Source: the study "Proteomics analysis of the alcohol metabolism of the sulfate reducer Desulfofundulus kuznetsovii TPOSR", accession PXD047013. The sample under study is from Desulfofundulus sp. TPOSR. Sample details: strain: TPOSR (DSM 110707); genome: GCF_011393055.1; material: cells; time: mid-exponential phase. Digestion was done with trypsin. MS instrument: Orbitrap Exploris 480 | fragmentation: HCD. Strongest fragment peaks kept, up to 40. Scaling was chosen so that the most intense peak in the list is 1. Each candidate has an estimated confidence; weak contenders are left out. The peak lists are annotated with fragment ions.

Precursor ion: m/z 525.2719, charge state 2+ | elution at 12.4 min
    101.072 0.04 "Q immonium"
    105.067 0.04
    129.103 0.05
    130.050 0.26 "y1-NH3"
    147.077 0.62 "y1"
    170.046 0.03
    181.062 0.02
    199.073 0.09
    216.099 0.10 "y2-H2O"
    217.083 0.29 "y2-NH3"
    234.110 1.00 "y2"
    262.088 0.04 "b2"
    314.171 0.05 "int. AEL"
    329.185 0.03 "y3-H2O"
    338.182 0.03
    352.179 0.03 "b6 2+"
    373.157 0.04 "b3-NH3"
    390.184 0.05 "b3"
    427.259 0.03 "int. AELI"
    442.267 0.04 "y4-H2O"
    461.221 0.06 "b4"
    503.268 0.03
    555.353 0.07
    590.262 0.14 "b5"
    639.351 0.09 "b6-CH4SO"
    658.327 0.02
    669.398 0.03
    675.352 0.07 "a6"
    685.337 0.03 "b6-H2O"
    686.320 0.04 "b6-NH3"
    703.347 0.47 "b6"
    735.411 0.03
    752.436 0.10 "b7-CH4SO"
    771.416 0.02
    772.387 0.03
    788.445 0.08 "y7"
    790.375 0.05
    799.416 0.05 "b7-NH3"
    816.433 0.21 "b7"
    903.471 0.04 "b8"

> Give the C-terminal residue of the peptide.
Glutamine [Q].

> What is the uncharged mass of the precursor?
In daltons, 1048.529, from (m/z − 1.00728) × 2.

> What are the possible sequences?
M[Oxidation]NKAELISQ (very strong)

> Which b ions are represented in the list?
b2, b3, b4, b5, b6, b7 and b8.